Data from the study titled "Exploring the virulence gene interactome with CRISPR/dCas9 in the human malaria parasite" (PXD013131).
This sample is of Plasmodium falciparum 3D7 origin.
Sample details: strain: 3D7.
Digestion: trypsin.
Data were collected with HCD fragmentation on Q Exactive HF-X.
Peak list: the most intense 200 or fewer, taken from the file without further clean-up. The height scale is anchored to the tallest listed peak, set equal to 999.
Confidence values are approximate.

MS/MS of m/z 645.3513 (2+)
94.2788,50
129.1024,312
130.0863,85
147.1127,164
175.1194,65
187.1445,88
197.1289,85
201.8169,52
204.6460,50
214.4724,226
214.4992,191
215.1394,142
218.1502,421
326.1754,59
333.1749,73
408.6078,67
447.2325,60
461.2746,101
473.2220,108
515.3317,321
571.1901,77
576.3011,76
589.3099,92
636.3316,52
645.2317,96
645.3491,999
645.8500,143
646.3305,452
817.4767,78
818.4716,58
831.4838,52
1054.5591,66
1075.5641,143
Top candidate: ITEELKDKDAK [99%]
Theoretical neutral mass: 1288.6874 Da | Mass error: +0.5 ppm | Share of listed intensity explained: 60% | Backbone bonds with an ion: 7 of 10 | Protein: peptidylprolyl isomerase (PF3D7_0812500, Q8IAW1) | Protein positions: 145-155 | Organism: Plasmodium falciparum | Order not shown by the fragments: I1-T2, L5-K6
Ions assigned:
mz,ion
645.3491,p++
218.1502,y2
129.1024,y1-H2O
147.1127,y1
1075.5641,y9
645.8500,p++ 13C
215.1394,b2
473.2220,b4
461.2746,y4
187.1445,a2
130.0863,y1-NH3
197.1289,b2-H2O
817.4767,y7
576.3011,y5
333.1749,y3
326.1754,b3-H2O